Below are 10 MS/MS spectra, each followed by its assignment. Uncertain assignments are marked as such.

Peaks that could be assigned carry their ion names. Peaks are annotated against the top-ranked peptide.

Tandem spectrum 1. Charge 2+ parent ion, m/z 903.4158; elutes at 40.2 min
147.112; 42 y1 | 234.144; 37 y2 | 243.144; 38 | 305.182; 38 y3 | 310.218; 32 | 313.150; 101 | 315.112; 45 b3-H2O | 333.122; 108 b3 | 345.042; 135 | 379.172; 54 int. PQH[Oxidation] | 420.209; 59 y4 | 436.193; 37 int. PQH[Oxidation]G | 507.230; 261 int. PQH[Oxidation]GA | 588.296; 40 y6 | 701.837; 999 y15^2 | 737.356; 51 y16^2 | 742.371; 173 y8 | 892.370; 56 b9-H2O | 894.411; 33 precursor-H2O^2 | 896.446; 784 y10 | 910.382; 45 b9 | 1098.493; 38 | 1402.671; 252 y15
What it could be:
* ATC[Carbamidomethyl]APQH[Oxidation]GAPGPGPADASK, probability 45%
* ATC[Carbamidomethyl]AP[Oxidation]QHGAPGPGPADASK, probability 30%

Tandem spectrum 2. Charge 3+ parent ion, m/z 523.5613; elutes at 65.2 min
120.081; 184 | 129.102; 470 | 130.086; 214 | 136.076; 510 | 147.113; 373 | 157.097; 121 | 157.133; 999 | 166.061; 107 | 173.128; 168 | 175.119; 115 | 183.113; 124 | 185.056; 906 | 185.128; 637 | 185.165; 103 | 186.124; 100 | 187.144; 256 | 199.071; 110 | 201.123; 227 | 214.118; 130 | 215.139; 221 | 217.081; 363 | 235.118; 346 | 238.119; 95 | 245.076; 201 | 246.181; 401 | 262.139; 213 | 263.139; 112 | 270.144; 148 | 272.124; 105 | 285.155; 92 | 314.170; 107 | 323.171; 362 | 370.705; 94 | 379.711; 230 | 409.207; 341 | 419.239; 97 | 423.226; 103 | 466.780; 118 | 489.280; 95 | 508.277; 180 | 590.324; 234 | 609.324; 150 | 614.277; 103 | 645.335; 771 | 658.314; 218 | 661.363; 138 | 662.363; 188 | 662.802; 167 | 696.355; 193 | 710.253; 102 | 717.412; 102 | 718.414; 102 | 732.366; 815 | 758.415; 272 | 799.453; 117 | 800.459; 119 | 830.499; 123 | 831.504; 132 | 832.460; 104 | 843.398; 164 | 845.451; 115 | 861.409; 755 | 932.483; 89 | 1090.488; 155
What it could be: unidentified

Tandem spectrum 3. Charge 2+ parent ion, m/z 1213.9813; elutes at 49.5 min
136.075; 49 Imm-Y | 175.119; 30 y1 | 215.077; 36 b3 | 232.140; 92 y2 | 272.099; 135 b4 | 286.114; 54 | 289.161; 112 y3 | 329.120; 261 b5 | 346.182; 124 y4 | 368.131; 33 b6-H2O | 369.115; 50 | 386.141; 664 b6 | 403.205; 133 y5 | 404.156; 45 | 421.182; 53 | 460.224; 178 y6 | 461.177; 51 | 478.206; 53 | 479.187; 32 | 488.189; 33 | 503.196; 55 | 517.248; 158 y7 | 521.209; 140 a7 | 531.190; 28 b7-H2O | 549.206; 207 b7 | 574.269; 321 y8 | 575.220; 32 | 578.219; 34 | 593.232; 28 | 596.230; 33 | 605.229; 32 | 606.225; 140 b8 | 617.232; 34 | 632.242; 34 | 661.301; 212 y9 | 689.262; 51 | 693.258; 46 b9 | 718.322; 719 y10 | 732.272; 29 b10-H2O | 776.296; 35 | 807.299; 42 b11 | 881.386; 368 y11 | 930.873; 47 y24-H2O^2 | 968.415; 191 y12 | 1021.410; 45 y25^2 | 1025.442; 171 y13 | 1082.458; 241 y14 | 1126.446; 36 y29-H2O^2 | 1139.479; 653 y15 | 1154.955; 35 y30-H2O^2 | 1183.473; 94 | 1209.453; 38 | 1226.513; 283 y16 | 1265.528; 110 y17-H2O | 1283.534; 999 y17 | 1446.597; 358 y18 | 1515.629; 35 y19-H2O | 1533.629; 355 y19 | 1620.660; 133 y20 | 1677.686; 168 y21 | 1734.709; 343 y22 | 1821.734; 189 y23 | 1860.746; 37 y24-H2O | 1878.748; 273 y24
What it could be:
* [Carbamyl]-GGGGGGYGSGGSSYGSGGGSYGSGGGGGGGR, probability 80%

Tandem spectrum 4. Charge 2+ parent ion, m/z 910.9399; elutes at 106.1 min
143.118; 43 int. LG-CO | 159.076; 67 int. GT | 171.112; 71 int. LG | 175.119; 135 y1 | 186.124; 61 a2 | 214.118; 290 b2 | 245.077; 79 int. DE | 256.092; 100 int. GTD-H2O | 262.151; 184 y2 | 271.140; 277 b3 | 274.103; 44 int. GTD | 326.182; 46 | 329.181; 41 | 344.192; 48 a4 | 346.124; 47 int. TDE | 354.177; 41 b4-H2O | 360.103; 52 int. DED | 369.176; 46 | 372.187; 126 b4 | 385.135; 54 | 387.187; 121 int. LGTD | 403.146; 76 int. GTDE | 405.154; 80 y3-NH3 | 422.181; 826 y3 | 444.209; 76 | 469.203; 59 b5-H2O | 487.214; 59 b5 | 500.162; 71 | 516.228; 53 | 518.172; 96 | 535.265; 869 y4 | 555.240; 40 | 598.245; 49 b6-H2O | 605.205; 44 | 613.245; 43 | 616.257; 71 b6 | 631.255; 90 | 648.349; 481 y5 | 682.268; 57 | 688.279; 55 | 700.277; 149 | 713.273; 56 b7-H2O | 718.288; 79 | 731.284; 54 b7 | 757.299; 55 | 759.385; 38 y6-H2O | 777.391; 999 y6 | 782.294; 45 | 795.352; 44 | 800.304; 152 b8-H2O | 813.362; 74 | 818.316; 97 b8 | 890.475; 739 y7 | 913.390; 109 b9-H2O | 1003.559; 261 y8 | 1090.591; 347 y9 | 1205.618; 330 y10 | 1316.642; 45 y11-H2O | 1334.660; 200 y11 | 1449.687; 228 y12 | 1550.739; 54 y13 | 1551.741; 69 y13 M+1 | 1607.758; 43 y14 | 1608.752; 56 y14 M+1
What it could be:
* [Carbamyl]-GLGTDEDSLIEIIC[Carbamidomethyl]SR, probability 85%

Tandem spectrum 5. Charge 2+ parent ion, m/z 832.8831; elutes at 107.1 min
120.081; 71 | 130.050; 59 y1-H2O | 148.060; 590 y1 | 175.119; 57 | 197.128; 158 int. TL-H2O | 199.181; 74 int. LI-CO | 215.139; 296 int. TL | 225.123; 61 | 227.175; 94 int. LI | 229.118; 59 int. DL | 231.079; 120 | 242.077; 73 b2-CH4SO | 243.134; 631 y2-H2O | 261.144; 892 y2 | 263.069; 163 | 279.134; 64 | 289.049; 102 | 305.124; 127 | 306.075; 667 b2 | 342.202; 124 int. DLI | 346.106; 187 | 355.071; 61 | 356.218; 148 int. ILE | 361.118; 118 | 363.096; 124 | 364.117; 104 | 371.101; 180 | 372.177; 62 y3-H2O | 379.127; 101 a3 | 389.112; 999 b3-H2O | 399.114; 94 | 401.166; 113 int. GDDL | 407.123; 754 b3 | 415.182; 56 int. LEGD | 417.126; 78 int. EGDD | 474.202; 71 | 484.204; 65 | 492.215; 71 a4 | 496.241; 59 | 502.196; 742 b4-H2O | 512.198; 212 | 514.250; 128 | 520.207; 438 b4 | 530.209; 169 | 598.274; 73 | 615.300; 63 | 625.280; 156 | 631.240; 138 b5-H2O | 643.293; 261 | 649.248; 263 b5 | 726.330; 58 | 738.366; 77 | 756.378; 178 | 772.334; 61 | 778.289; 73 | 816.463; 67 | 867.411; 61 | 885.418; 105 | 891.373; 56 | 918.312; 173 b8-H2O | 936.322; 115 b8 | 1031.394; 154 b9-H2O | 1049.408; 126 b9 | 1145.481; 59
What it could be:
* [Carbamyl]-DM[Oxidation]TLEGDDLILEIE, probability 90%

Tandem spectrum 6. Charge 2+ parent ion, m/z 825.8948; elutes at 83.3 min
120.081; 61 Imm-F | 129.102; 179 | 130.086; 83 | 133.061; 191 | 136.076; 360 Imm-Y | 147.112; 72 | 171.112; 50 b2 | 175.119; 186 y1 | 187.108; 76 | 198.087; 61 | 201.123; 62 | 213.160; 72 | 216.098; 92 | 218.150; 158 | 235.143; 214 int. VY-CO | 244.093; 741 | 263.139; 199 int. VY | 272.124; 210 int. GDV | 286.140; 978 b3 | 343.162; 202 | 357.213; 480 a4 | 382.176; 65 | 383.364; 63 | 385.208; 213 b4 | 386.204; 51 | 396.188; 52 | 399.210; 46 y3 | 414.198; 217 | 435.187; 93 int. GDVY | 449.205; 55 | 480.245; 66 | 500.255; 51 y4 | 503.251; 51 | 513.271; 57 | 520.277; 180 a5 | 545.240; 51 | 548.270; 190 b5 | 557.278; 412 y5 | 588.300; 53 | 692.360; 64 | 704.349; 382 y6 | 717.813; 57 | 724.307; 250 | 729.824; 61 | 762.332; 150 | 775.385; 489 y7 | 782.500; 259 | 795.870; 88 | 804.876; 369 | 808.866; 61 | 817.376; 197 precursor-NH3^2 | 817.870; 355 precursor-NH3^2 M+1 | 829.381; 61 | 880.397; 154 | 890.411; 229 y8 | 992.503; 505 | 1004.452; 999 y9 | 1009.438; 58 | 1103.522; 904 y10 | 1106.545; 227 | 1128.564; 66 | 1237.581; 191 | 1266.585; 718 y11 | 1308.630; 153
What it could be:
* LGDVYVNDAFGTAH[Oxidation]R, probability 75%

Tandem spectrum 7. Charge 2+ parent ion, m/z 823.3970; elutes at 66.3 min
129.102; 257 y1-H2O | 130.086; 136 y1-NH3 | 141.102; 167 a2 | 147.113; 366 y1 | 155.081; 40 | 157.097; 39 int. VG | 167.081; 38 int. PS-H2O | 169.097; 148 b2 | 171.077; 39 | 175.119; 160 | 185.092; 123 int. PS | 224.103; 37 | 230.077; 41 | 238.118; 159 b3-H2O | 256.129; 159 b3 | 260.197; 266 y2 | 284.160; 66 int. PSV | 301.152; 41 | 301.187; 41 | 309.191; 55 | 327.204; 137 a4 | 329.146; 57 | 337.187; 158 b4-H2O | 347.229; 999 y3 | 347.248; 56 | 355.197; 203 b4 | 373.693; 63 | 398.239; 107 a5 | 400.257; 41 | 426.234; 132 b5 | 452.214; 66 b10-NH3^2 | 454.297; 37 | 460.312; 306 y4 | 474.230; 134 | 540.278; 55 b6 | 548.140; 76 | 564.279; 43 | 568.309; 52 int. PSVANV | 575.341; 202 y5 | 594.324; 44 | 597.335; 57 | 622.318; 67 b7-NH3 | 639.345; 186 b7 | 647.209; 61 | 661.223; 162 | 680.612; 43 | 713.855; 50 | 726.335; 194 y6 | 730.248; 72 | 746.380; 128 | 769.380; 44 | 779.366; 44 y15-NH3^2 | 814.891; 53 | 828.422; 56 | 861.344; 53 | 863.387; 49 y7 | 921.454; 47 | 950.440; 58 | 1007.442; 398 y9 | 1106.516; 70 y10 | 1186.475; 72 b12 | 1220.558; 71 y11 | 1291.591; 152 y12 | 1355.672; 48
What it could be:
* APSVANVGSHC[Trioxidation]DLSLK, probability 90%

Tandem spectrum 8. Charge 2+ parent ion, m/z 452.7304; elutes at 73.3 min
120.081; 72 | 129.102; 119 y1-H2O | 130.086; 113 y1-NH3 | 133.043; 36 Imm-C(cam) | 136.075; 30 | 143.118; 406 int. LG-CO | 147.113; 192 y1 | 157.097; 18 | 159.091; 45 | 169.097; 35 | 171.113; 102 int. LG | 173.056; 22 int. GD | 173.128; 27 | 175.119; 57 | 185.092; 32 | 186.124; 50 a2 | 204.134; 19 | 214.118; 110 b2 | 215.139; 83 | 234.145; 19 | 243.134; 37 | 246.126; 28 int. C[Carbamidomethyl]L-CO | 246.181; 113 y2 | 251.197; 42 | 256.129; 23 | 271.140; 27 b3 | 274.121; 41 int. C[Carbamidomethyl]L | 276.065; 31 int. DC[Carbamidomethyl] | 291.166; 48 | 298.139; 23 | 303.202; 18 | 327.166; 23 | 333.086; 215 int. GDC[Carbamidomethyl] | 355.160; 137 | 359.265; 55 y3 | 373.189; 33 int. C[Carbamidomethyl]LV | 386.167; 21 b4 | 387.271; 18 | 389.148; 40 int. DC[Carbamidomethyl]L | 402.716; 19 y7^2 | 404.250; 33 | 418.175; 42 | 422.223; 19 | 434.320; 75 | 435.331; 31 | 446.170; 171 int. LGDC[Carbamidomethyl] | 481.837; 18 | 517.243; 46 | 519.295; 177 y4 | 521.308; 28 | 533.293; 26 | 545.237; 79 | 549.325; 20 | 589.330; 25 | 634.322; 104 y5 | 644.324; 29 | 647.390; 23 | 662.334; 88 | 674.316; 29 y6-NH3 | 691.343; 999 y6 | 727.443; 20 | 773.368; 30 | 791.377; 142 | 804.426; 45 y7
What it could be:
* [Carbamyl]-GLGDC[Carbamidomethyl]LVK, probability 85%

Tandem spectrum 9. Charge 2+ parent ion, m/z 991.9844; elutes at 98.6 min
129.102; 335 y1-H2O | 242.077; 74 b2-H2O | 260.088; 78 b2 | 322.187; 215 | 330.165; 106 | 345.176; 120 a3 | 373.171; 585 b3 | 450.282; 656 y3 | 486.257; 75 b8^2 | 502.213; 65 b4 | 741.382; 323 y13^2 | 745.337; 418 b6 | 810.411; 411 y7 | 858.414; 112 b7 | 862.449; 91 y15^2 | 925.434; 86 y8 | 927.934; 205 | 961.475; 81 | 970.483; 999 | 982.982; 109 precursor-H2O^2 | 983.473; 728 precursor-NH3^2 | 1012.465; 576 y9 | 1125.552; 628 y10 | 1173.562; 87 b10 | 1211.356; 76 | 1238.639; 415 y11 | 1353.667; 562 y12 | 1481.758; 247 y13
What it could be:
* [Carbamyl]-TDLEKDIISDTSGDFRK, probability 90%

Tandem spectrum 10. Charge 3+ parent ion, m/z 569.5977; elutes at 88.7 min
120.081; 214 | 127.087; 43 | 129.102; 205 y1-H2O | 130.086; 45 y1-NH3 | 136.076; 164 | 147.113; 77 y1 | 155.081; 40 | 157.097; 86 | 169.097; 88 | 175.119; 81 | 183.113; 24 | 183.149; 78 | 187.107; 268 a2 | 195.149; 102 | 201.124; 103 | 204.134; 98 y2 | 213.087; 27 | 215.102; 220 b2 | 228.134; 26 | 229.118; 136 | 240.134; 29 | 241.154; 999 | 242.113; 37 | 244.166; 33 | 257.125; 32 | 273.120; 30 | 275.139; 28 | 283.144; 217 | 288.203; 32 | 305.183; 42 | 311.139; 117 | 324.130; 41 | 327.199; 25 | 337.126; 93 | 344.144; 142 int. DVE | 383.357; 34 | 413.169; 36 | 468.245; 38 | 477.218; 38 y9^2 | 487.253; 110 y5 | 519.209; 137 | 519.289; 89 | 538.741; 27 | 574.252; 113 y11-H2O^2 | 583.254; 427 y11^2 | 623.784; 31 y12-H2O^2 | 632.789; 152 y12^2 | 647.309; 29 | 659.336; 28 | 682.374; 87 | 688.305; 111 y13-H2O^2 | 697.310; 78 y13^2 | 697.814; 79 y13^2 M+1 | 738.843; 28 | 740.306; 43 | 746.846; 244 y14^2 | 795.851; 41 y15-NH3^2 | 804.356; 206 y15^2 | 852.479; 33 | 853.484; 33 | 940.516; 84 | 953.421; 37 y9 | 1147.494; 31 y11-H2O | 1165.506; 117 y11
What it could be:
* VDVEVPDVSLEGPEGK, carrying a calcium ion in place of two protons (+37.947 Da) at an undetermined site, probability 90%

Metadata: organism=Homo sapiens. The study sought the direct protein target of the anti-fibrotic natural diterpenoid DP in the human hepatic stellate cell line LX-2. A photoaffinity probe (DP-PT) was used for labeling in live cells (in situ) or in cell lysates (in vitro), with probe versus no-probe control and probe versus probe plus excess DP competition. Sample details: strain: LX-2; material: hepatic stellate cells (live-cell labeling); comparison: 10 µM DP-PT probe versus no-probe control. The protein sample was treated with trypsin for digestion. Instrument = Q Exactive; fragmentation = HCD.